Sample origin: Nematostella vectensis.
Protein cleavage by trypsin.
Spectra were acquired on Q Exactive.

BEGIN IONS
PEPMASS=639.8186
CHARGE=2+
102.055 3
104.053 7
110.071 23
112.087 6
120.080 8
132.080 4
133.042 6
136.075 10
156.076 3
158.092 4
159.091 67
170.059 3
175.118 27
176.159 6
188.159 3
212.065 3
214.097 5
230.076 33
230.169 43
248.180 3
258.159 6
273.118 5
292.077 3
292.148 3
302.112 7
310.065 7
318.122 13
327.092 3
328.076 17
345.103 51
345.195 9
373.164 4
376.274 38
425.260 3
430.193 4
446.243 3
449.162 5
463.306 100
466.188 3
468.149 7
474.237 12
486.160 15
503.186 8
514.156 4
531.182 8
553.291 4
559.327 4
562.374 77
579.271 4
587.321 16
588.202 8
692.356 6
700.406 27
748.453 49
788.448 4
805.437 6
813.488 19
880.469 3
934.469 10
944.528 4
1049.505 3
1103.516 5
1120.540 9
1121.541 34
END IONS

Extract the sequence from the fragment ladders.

Converting the precursor at m/z 639.8186 (2+) to neutral mass gives 1277.623 Da.

Here is the y series, read from the C-terminus and starting from water plus a proton (19.018):
y1 376.274: +357.256 = K(+229.16)
y2 463.306: +87.032 = S
y3 562.374: +99.068 = V
y4 748.453: +186.079 = W
Subtract the last y ion from the whole peptide (MH+): 530.18 = residues left unassigned

b series, N-terminal end first, starting from the mass of a proton (1.007):
b2 230.076: +229.069 = possibly D + N (order not shown)
b3 345.103: +115.027 = D
b4 531.182: +186.079 = W

These steps get as far as {229.069}DWWVSK(tmt), leaving the gaps open.

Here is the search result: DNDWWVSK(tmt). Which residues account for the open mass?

229.069 = DN (calculated 229.070)
Total: 1277.624 Da calculated, 1277.623 Da from the precursor.

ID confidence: near certain
Labelled peaks:
376.274 → y1+
463.306 → y2+
562.374 → y3+
748.453 → y4+
230.076 → b2+
345.103 → b3+
531.182 → b4+
212.065 → b2-H2O+
327.092 → b3-H2O+
328.076 → b3-NH3+
514.156 → b4-NH3+
503.186 → a4+
302.112 → int DW
373.164 → int WW
159.091 → W immonium
230.169 → tag ion